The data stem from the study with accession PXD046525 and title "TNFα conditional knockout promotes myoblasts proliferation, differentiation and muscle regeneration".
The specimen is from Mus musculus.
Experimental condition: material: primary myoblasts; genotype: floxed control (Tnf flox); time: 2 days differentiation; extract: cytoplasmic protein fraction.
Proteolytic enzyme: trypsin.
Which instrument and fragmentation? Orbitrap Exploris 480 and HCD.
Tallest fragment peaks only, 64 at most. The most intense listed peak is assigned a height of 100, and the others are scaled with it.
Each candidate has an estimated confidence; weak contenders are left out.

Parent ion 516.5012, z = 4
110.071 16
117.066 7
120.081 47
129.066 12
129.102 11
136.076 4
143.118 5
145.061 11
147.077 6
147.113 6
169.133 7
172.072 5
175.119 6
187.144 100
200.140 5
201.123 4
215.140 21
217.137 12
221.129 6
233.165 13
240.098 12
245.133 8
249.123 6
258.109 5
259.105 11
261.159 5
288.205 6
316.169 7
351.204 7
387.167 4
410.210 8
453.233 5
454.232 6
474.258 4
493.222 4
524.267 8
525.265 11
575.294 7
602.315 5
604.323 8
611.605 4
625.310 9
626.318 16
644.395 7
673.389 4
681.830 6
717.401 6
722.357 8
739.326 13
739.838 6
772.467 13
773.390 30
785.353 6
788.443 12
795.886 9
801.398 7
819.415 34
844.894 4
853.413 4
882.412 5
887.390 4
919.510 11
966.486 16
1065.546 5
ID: TLSGNIDC[Carbamidomethyl]HVFPFSHFGK
How sure: 0.99
Formula: C94H135N25O26S
Error: +1.3 ppm
Share of listed intensity explained: 54%
Backbone bonds with an ion: 11 of 17
Protein's organism: Mus musculus
Precursor neutral mass: 2061.976 Da
Matched peaks: {"110.071": "immonium H", "117.066": "SG-CO internal", "120.081": "immonium F", "129.102": "y1-H2O", "145.061": "SG internal", "147.113": "y1", "172.072": "GN internal", "187.144": "a2", "201.123": "LS internal", "215.140": "b2", "259.105": "SGN internal", "351.204": "y3", "410.210": "y7(2+)", "493.222": "y12(3+)", "524.267": "y9-H2O(2+)", "575.294": "y5", "681.830": "y11(2+)", "722.357": "y6", "739.326": "y12(2+)", "795.886": "y13(2+)", "801.398": "y7-H2O", "819.415": "y7", "966.486": "y8", "1065.546": "y9"}